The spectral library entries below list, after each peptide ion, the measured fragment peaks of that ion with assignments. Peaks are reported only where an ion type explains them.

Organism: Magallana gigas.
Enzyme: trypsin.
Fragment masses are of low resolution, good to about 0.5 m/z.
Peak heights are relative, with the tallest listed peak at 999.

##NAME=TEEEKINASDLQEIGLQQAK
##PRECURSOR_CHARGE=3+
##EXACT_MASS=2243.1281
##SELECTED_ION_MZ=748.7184
m/z | intensità | assegnazione
--- | --- | ---
474.37 | 207 | y4
587.44 | 319 | y5
644.44 | 787 | y6
645.42 | 236 | y6 isotope
730.53 | 999 | b6
757.49 | 346 | y7
758.49 | 220 | y7 isotope
792.11 | 250 | b14-18^2
801.19 | 639 | b14^2
829.64 | 386 | b15^2
844.45 | 316 | b7
845.60 | 159 | b7 isotope
878.64 | 422 | y16^2
886.28 | 606 | b16^2
915.49 | 185 | b8
1007.66 | 200 | y18^2
1014.02 | 176 | b18^2
1014.65 | 228 | y9
1049.73 | 453 | b19^2
Confidence: 0.99

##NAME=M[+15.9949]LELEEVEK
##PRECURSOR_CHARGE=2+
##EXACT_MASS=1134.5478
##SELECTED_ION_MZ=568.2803
m/z | intensità | assegnazione
--- | --- | ---
233.15 | 29 | a2
261.15 | 24 | b2
390.23 | 36 | b3
485.23 | 41 | b4-18
504.31 | 30 | y4
558.92 | 999 | precursor-18^2
633.30 | 42 | y5
634.46 | 19 | y5 isotope
746.35 | 82 | y6
747.38 | 17 | y6 isotope
858.40 | 62 | y7-17
859.38 | 28 | y7-17 isotope
875.38 | 84 | y7
876.35 | 24 | y7 isotope
Confidence: 0.99

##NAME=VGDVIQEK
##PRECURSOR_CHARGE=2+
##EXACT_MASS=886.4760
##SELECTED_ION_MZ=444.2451
m/z | intensità | assegnazione
--- | --- | ---
147.22 | 40 | y1
157.11 | 69 | b2
272.29 | 489 | b3
276.09 | 85 | y2
371.32 | 61 | b4
387.22 | 95 | y3-17
404.20 | 108 | y3
435.40 | 999 | precursor-18^2
484.26 | 139 | b5
517.31 | 691 | y4
595.39 | 18 | b6-17
616.37 | 138 | y5
731.46 | 493 | y6
732.31 | 163 | y6 isotope
770.36 | 56 | y7-18
788.27 | 363 | y7
Confidence: 0.99

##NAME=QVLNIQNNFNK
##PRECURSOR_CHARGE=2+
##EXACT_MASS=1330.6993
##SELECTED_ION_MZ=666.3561
m/z | intensità | assegnazione
--- | --- | ---
228.15 | 23 | b2
438.29 | 38 | b4-17
551.31 | 85 | b5-17
568.31 | 21 | b5
636.26 | 75 | y5
657.52 | 999 | precursor-18^2
764.37 | 108 | y6
765.39 | 42 | y6 isotope
877.45 | 79 | y7
878.36 | 22 | y7 isotope
991.41 | 51 | y8
1054.47 | 25 | b9-17
1104.51 | 49 | y9
1105.52 | 33 | y9 isotope
Confidence: 0.99

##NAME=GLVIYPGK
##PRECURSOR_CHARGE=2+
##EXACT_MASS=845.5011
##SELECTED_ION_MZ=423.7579
m/z | intensità | assegnazione
--- | --- | ---
143.13 | 175 | a2
171.12 | 242 | b2
270.24 | 416 | b3
301.28 | 90 | y3
338.85 | 573 | y6^2
383.34 | 280 | b4
384.35 | 30 | b4 isotope
415.11 | 638 | precursor-18^2
464.34 | 509 | y4
465.42 | 59 | y4 isotope
546.37 | 103 | b5
577.37 | 999 | y5
578.39 | 208 | y5 isotope
676.48 | 951 | y6
Confidence: 0.95